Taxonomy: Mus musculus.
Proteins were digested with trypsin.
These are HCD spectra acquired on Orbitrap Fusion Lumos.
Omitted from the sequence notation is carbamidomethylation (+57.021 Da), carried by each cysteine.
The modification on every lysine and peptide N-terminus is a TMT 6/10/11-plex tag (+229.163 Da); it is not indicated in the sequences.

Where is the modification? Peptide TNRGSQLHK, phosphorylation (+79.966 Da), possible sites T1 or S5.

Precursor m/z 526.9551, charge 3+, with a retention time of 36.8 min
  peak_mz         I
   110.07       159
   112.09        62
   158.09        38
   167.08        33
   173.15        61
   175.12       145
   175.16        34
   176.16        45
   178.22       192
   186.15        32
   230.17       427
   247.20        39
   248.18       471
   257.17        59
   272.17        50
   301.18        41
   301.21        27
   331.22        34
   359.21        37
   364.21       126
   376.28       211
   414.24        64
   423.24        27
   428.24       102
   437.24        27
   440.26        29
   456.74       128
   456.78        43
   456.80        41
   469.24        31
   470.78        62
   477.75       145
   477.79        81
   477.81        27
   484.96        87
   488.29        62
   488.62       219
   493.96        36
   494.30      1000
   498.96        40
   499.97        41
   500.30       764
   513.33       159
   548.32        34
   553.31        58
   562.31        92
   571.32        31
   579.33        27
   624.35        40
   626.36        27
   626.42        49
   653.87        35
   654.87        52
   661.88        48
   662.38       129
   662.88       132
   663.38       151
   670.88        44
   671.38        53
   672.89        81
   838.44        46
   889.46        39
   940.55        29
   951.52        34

Take b3++ at 301.18 and b1 at 331.22: this evidence fits S5 and not T1. The modified residue is S5: TNRGS(+79.97)QLHK.

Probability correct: 99%
Peak identities: 110.07 immonium H, 112.09 immonium R-NH3, 230.17 intact tag, 257.17 y2++, 301.18 b3++, 331.22 b1, 364.21 b5-H3PO4++, 376.28 y1, 428.24 b2-NH3, 494.30 prec-H3PO4+++, 513.33 y2, 553.31 b8-H3PO4++, 626.42 y3